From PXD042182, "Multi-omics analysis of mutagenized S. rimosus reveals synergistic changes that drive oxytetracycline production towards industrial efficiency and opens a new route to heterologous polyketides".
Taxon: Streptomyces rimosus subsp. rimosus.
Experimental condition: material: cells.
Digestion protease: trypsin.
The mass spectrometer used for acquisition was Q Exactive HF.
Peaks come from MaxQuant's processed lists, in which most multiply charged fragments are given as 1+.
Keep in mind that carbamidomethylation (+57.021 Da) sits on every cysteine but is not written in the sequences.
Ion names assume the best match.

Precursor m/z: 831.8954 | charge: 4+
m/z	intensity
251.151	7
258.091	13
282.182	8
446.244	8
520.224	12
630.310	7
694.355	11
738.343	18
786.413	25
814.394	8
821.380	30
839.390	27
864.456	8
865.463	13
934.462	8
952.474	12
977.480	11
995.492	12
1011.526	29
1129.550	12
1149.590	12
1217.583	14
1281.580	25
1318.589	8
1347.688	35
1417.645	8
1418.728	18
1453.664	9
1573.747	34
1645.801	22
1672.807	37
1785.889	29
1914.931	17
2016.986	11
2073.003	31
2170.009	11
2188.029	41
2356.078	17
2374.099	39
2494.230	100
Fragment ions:
786.41 y6
1129.55 y9
1573.75 y13
1672.81 y14
1785.89 y15
1914.93 y16
2073.00 y18
251.15 b2
738.34 b7
839.39 b8
952.47 b9
2170.01 y19-NH3
2356.08 y21-NH3
821.38 b8-H2O
934.46 b9-H2O
Interpretation: LHAGETETIGENGTEIVVETDDIDHFGNRR (90%)
Formula: C139H218N42O53
Theoretical neutral mass: 3323.5654 Da
Bonds covered: 11 of 29
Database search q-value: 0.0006
Protein's organism: Streptomyces rimosus
Precursor neutral mass: 3323.552 Da
Stretches of unproven order: L1-H2, A3-E7, G10-N12, G13-T14, V18-D21, D22-D24, H25-R30